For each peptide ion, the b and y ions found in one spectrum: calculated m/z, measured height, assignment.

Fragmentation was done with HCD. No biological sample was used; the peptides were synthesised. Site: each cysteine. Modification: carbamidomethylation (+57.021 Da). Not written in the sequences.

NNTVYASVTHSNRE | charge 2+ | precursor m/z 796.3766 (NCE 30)
229.093	57	b2
330.141	29	b3
429.209	15	b4
582.276	15	y10^2
631.810	10	y11^2
663.310	4	b6
682.334	14	y12^2
739.355	5	y13^2
743.343	47	y6
842.411	14	y7
929.444	47	y8
1000.481	49	y9
1163.544	100	y10
1262.612	22	y11
1363.660	12	y12

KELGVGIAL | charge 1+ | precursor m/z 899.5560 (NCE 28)
258.145	7	b2
371.229	13	b3
428.250	9	b4
472.313	5	y5
527.319	59	b5
529.334	7	y6
584.340	18	b6
642.419	12	y7
697.424	100	b7
768.461	56	b8
771.461	4	y8

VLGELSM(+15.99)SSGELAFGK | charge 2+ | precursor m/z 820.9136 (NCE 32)
147.113	22	y1
204.134	77	y2
213.160	91	b2
270.181	48	b3
351.203	87	y3
399.224	63	b4
422.240	68	y4
512.308	9	b5
521.747	6	y10^2
535.324	37	y5
565.263	11	y11^2
599.340	4	b6
621.805	11	y12^2
664.366	9	y6
714.837	4	y14^2
721.388	34	y7
746.375	3	b7
771.379	7	y15^2
808.420	47	y8
895.452	79	y9
1042.487	39	y10
1106.503	7	b11
1129.519	100	y11
1242.604	39	y12
1371.646	5	y13
1428.667	37	y14

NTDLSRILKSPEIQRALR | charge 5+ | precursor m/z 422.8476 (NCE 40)
175.119	49	y1
215.138	10	y5^3
216.098	2	b2
258.174	2	y4^2
288.203	6	y2
322.204	13	y5^2
328.198	27	y8^3
359.240	14	y3
378.746	57	y6^2
443.267	50	y7^2
491.793	100	y8^2
535.309	54	y9^2
556.341	21	y14^3
594.035	10	y15^3
599.357	17	y10^2
632.378	5	y16^3
643.400	1	y5
655.899	5	y11^2
756.484	1	y6
913.510	1	b8

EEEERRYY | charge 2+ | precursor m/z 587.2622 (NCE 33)
182.081	64	y1
259.092	32	b2
329.177	94	y4^2
345.145	14	y2
393.698	90	y5^2
415.194	59	b6^2
458.220	62	y6^2
496.725	100	b7^2
501.246	21	y3
522.741	79	y7^2

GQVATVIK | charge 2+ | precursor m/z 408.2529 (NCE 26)
147.113	10	y1
186.087	75	b2
260.197	14	y2
285.156	9	b3
315.713	1	y6^2
359.265	6	y3
460.313	14	y4
531.350	61	y5
630.419	100	y6

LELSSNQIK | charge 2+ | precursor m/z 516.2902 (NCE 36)
147.113	7	y1
243.134	100	b2
260.197	9	y2
388.255	7	y3
502.298	11	y4
589.330	31	y5
676.362	81	y6
789.446	95	y7
918.489	23	y8

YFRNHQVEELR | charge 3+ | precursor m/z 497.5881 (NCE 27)
175.119	11	y1
288.203	38	y2
311.139	2	b2
323.182	2	y5^2
359.675	28	b5^2
387.211	6	y6^2
417.246	15	y3
423.704	100	b6^2
455.741	6	y7^2
467.240	2	b3
473.238	26	b7^2
512.762	2	y8^2
537.759	11	b8^2
546.288	52	y4
581.283	6	b4
590.813	17	y9^2
602.281	16	b9^2
645.357	61	y5
658.823	1	b10^2
664.347	19	y10^2
718.342	33	b5
773.415	14	y6
846.401	2	b6

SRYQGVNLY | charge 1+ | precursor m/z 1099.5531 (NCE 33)
244.140	74	b2
295.165	15	y2
407.204	81	b3
409.208	13	y3
535.262	55	b4
565.298	8	y5
592.284	29	b5
691.352	27	b6
693.357	15	y6
805.395	100	b7
856.420	31	y7
918.479	82	b8
1012.521	18	y8

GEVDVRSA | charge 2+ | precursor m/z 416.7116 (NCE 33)
177.087	2	y2
187.071	37	b2
286.140	1	b3
333.188	12	y3
432.257	100	y4
547.283	81	y5
646.352	42	y6